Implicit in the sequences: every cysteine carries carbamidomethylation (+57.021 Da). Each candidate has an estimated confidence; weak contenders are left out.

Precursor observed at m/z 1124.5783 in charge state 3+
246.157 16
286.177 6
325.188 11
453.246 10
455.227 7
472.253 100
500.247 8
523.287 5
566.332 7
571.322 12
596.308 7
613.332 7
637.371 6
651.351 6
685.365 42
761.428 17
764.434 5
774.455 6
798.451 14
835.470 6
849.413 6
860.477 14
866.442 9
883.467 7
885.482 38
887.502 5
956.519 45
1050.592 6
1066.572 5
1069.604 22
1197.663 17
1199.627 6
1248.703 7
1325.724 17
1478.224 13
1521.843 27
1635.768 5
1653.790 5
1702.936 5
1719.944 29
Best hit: ANSNLLNGVTVDYYGAPTPVQQLASINVPEAR - 90%
Matched intensity: 86%; Observed mass: 3370.713 Da; Residues whose order the peaks leave open: A1-L5, N7-V9, T10-A16, P17-T18, P19-V20, P29-E30, A31-R32
Annotation: 246.157 [y(2)], 325.188 [int(PVQ)], 453.246 [int(PVQQ)], 455.227 [y(4)-NH3], 472.253 [y(4)], 500.247 [b(5)], 523.287 [int(PTPVQ)], 566.332 [int(PVQQL)], 571.322 [y(5)], 596.308 [b(6)-NH3], 613.332 [b(6)], 637.371 [int(PVQQLA)], 651.351 [int(PTPVQQ)], 685.365 [y(6)], 761.428 [y(14)++], 798.451 [y(7)], 860.477 [y(16)++], 866.442 [b(9)-NH3], 883.467 [b(9)], 885.482 [y(8)], 956.519 [y(9)], 1069.604 [y(10)], 1197.663 [y(11)], 1325.724 [y(12)], 1521.843 [y(14)], 1635.768 [b(16)-NH3], 1719.944 [y(16)]

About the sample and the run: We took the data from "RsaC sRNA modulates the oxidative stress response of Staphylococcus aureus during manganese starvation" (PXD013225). Material from Staphylococcus aureus was analysed. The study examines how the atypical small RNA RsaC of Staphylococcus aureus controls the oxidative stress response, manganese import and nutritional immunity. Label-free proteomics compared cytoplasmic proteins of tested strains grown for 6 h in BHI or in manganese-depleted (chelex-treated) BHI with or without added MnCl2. Conditions of this sample: material: cytoplasmic proteins; method: label-free nanoLC-MS/MS. Digestion was done with trypsin.